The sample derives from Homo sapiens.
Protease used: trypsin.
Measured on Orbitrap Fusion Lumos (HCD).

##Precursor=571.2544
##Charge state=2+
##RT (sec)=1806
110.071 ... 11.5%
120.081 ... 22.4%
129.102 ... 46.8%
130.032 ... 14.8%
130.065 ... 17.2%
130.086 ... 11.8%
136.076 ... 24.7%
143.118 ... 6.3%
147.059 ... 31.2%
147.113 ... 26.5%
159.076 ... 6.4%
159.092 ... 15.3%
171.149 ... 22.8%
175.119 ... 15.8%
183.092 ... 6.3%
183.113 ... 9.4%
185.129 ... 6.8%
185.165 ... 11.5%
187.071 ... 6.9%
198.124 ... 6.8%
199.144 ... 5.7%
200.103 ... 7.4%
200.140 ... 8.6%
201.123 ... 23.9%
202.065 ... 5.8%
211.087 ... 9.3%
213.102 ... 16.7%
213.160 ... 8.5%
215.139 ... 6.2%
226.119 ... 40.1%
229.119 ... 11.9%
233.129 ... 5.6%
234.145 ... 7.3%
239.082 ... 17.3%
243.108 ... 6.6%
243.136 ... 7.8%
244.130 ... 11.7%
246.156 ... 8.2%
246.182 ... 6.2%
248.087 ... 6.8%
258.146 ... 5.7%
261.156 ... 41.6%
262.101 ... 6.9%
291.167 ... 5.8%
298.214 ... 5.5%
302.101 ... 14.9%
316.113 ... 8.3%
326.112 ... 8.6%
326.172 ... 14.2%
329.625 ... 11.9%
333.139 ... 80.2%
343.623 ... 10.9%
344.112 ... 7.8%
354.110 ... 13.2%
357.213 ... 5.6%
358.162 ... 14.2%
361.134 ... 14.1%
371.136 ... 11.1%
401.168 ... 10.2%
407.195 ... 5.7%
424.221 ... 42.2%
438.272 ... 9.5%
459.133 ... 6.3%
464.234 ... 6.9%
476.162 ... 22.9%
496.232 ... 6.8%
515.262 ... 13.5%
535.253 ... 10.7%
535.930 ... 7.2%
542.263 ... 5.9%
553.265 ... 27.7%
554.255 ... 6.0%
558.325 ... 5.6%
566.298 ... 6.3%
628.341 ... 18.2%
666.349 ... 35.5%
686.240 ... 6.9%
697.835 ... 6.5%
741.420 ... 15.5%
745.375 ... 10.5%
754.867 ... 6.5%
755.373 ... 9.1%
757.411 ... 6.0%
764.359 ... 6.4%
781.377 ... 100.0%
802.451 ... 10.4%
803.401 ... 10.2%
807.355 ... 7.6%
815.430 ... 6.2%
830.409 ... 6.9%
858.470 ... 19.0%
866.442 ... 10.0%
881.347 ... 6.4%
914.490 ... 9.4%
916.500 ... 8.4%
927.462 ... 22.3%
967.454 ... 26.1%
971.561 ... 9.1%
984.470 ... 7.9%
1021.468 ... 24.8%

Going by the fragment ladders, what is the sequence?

Precursor (2+) at m/z 571.2544: neutral mass 1140.494 Da.

y ladder from the C-terminus, baseline water + proton = 19.018:
y1 147.113: +128.095 = K
y2 261.156: +114.043 = N
y3 424.221: +163.065 = Y
y4 553.265: +129.044 = E
y5 666.349: +113.084 = L/I
y6 781.377: +115.028 = D
y7 967.454: +186.077 = W
Last y ion to MH+: 174.05 = tentatively S + S

b ladder, read from the N-terminal end, beginning with a proton (1.007):
b 361.134: +360.127 = a gap, left open
b 476.162: +115.028 = D
b 881.347: +405.185 = a gap, left open
From the last b ion up to MH+ less water: 242.14 = possibly E + L/I, or K + N (order not shown)

Sequence with mass gaps: <174.05>WDLEYNK. L stands for leucine or isoleucine, which have the same mass.

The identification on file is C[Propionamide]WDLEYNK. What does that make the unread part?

174.05 Da is C[Propionamide], whose residues add up to 174.046.
The peptide's calculated mass is 1140.491 Da.

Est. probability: 90%
Fragment annotation: 147.113 -> y1, 261.156 -> y2, 424.221 -> y3, 553.265 -> y4, 666.349 -> y5, 781.377 -> y6, 967.454 -> y7, 361.134 -> b2, 476.162 -> b3, 881.347 -> b6, 129.102 -> y1-H2O, 130.086 -> y1-NH3, 244.130 -> y2-NH3, 407.195 -> y3-NH3, 535.253 -> y4-H2O, 147.059 -> a1, 333.139 -> a2, 358.162 -> int DLE, 136.076 -> Imm-Y, 159.092 -> Imm-W